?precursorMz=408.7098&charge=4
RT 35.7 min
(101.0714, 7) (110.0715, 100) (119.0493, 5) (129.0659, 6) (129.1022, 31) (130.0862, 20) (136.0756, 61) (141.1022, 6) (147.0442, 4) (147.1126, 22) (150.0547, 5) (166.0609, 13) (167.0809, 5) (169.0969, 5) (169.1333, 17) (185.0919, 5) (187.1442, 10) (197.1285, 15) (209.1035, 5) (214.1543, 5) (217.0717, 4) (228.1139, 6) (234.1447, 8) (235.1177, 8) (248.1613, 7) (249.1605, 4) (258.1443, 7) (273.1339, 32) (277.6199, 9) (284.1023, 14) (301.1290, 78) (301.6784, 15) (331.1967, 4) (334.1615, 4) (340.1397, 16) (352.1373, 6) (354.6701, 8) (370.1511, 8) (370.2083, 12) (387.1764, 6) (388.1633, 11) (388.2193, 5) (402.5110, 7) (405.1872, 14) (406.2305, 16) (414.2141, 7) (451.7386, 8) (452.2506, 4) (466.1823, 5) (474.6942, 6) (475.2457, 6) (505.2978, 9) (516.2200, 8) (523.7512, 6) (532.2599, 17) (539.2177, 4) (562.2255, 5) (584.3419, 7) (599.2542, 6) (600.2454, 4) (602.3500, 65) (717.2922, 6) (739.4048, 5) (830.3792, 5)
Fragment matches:
m/z 110.0715: immonium H
m/z 301.1290: b2
m/z 602.3500: y6
m/z 136.0756: immonium Y
m/z 273.1339: a2
m/z 129.1022: y1-H2O
m/z 147.1126: y1
m/z 130.0862: y1-NH3
m/z 169.1333: int PV-CO
m/z 406.2305: y4
m/z 197.1285: int PV
m/z 301.6784: y6 2+
m/z 370.2083: y7 2+
m/z 388.1633: b3
m/z 505.2978: y5
m/z 451.7386: y8 2+
m/z 516.2200: b4
m/z 235.1177: int HP
m/z 370.1511: b3-H2O
m/z 101.0714: immonium Q
m/z 258.1443: int VGT
m/z 584.3419: y6-H2O
m/z 248.1613: y2
m/z 414.2141: int IYH
m/z 599.2542: b5-H2O
m/z 388.2193: y4-H2O
m/z 739.4048: y7
m/z 600.2454: b5-NH3
m/z 331.1967: y3-H2O
Sequence: HYSQTIYHPVGTTK (0.99)
Modifications: none
Formula: C74H110N20O22
Monoisotopic mass: 1630.8104 Da
Precursor mass error: -0.2 ppm
Explained intensity: 71%
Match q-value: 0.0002
Order not fixed by the main ion series: H1-Y2, T5-I6, G11-T12

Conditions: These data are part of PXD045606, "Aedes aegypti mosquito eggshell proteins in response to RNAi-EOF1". The sample was taken from Aedes aegypti aegypti. Sample conditions: material: eggshell from mature ovarian follicles; extract: 6 M guanidine hydrochloride extraction, gel band; time: 4 days after blood meal. Peptides were produced with trypsin as the protease. Instrument = Q Exactive Plus.